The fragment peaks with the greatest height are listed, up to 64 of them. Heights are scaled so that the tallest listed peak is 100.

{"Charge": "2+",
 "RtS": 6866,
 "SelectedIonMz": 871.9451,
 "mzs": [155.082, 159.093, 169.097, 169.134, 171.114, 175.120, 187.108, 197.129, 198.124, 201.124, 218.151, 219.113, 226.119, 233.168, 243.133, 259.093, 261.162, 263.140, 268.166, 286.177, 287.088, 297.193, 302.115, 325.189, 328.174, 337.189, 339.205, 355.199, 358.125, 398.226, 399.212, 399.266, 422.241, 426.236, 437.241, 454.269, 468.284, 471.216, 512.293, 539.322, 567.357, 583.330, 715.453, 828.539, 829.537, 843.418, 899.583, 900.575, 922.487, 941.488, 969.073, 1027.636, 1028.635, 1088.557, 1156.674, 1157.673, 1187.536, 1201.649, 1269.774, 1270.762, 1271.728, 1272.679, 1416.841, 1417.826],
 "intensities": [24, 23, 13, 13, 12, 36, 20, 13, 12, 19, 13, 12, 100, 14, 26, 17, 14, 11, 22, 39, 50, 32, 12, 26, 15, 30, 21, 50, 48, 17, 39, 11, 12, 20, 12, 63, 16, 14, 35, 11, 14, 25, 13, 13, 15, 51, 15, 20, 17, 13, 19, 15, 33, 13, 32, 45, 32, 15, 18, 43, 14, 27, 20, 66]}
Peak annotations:
m/z 201.12: y2-NH3
m/z 218.15: y2
m/z 259.09: a2
m/z 287.09: b2
m/z 358.13: b3
m/z 941.49: y7
m/z 1088.56: y8
m/z 1201.65: y9
m/z 1272.68: y10
Best match: (ac)-DEAIALFHLFYYAK
Reliability: less likely
Neutral mass: 1741.876 Da

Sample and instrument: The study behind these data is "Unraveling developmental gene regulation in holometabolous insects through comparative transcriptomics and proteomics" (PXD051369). Species of origin: Bombyx mori. Conditions of this sample: material: whole animal; time: pupa, day 3 post-pupation; stage: pupa. Proteins were subjected to digestion with trypsin. Instrument and fragmentation method: Orbitrap Exploris 480, HCD.